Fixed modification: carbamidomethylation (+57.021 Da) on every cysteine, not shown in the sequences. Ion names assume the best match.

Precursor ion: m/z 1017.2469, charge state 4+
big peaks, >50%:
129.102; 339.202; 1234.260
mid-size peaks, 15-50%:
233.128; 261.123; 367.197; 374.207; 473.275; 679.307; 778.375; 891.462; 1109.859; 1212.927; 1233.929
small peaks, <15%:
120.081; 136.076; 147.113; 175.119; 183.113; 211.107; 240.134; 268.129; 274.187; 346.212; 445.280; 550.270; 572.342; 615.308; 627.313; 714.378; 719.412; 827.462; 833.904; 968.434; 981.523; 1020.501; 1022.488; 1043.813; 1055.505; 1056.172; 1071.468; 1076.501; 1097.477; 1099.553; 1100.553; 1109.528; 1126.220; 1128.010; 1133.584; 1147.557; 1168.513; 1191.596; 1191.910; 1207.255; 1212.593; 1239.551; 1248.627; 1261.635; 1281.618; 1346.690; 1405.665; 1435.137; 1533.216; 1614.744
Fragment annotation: {"F immonium": 120.081, "Y immonium": 136.076, "y1": 175.119, "a2": 183.113, "b2": 211.107, "a3": 240.134, "b3": 268.129, "y2": 274.187, "a4": 339.202, "int. VVF": 346.212, "b4": 367.197, "int. PYI": 374.207, "int. VPYI": 473.275, "y4": 550.270, "int. PYIVV": 572.342, "y5-CH4SO": 615.308, "b6": 627.313, "y5": 679.307, "y6-CH4SO": 714.378, "int. PYIVVF": 719.412, "y6": 778.375, "y7-CH4SO": 827.462, "y13(2+)": 833.904, "y7": 891.462, "y8": 1020.501, "y26(3+)": 1076.501, "y27(3+)": 1109.528, "y27(3+) iso1": 1109.859, "y9": 1133.584, "y30(3+)": 1233.929, "y30(3+) iso1": 1234.260}
Peptide: [Gln->pyro-Glu]-QVGVPYIVVFLNKEDQLDDEDKEEM[Oxidation]LELVEM[Oxidation]EVR
Assignment confidence: good, 90%
PTMs: cyclisation to pyroglutamate on the N-terminus, oxidation on M25 and oxidation on M31; Calculated mass: 4064.9486 Da; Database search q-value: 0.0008; Precursor neutral mass: 4064.958 Da; Residues the ladder does not order: Q1-V2, P5-Y6, V9-D21, K22-M25, M31-E32

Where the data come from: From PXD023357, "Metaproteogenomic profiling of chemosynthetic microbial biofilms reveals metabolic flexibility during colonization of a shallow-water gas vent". Sample details: organism: microbial mat metagenome (Epsilon- and Gammaproteobacteria); material: filamentous microbial biofilm; setting: shallow-water marine gas vent, about 3 m depth; extract: total protein, Laemmli buffer and urea, in-gel trypsin digest; method: label-free nanoLC-MS/MS, C18, Q Exactive HF, data-dependent acquisition. Enzyme: trypsin.